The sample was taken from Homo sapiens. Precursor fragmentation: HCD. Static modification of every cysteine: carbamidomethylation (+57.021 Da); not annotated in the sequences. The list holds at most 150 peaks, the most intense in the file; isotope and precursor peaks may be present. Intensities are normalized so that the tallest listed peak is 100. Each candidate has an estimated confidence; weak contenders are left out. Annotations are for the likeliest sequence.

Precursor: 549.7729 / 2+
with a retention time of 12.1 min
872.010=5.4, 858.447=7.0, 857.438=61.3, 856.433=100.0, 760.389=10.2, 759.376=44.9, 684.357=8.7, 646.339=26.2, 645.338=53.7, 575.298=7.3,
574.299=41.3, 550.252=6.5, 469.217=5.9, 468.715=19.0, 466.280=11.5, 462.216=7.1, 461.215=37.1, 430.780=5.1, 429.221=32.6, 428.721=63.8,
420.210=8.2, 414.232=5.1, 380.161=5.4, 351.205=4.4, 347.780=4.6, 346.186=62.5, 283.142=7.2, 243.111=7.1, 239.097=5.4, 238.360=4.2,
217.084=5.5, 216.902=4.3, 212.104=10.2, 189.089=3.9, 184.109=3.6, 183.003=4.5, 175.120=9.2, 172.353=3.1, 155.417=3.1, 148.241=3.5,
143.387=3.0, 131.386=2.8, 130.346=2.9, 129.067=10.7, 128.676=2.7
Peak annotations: 175.120: y(1) +R, 346.186: y(3) +GN, 461.215: y(4) +D, 574.299: y(5) +L, 645.338: y(6) +A, 759.376: y(7) +N, 856.433: y(8) +P, 428.721: y(8)²⁺, 129.067: b(2) +GA, 243.111: b(3) +N, 420.210: y(8)-NH3²⁺, 184.109: internal-NP-CO, 212.104: internal-NP, 283.142: internal-ANP, 429.221: y(8)²⁺ 13C, 462.216: y(4) 13C, 575.298: y(5) 13C, 646.339: y(6) 13C, 857.438: y(8) 13C, 858.447: y(8) 13C2
Candidate peptides:
* GANPNALDGNR 99%
Modifications: none | Calculated monoisotopic mass: 1097.5214 Da | Explained intensity: 81% | Backbone bonds with an ion: 8 of 10 | Protein: Ankyrin repeat and SOCS box protein 8 (ASB8, Q9H765) | Protein's organism: Homo sapiens | Precursor neutral mass: 1097.531 Da | Residues the ladder does not order: G1-A2, G9-N10